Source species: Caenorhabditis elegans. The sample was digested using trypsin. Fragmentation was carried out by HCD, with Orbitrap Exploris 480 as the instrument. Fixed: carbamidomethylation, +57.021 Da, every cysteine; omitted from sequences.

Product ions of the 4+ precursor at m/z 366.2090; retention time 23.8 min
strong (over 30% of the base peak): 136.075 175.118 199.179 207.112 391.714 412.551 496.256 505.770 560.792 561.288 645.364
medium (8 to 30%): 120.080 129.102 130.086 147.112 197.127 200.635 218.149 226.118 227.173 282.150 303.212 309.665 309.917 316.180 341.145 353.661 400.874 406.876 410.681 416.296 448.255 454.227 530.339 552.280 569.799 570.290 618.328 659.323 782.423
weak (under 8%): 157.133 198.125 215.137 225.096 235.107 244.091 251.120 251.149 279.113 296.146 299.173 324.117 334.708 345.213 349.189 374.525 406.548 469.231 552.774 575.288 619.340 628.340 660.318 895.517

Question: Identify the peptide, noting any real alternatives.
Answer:
  ILPQDLHDNLKR (prob. 0.99)

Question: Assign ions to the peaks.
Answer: 175.118 -> y1, 198.125 -> internal-PQ-CO, 199.179 -> a2, 226.118 -> internal-PQ, 227.173 -> b2, 244.091 -> internal-QD, 251.149 -> internal-LH, 299.173 -> y7^3, 303.212 -> y2, 309.665 -> y10^4, 309.917 -> y10^4 13C, 341.145 -> internal-PQD, 391.714 -> y6^2, 412.551 -> y10^3, 416.296 -> y3, 448.255 -> y7^2, 454.227 -> internal-LPQD, 505.770 -> y8^2, 530.339 -> y4, 560.792 -> y9-H2O^2, 561.288 -> y9-NH3^2, 569.799 -> y9^2, 618.328 -> y10^2, 628.340 -> y5-NH3, 645.364 -> y5, 782.423 -> y6